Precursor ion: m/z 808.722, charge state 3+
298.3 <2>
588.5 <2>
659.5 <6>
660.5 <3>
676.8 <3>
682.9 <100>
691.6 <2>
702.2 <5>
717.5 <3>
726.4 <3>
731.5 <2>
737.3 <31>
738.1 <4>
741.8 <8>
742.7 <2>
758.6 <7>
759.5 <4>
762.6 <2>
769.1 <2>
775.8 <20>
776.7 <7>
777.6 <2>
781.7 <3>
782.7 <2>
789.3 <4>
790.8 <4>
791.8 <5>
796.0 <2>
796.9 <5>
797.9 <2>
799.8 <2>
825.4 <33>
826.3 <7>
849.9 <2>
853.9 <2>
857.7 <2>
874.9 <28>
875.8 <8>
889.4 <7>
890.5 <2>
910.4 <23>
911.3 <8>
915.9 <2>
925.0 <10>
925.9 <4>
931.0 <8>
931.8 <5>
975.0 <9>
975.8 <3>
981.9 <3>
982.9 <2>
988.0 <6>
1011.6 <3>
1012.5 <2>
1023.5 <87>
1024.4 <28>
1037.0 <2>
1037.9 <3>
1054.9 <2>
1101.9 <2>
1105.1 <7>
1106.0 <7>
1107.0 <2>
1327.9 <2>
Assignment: ESYPEAVVFQAGEAAIAYSHER, 90%
PTMs: none
Elemental formula: C108H158N28O36
Theoretical neutral mass: 2423.1394 Da
Precursor neutral mass: 2423.144 Da
Order not fixed by the main ion series: E1-P4, V8-F9, Q10-I16, Y18-R22
Peaks accounted for:
* 691.6 = y5
* 762.6 = y6 +A
* 702.2 = y13^2
* 825.4 = y15^2 +VF
* 874.9 = y16^2 +V
* 910.4 = y17^2 +A
* 975.0 = y18^2 +E
* 588.5 = b5-H2O
* 659.5 = b6-H2O
* 758.6 = b7-H2O
* 775.8 = y14^2 or b15^2
* 660.5 = b6-H2O 13C
* 759.5 = b7-H2O 13C

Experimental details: The sample material stems from Selaginella moellendorffii. Recorded for this sample: run type: fraction series; material: green tissue; extract: native protein extract, size exclusion chromatography; fraction: SEC fraction 20. Enzymatic digestion was performed using trypsin. MS used: Orbitrap Fusion Lumos. The fragment scans are low resolution (about ±0.5 m/z).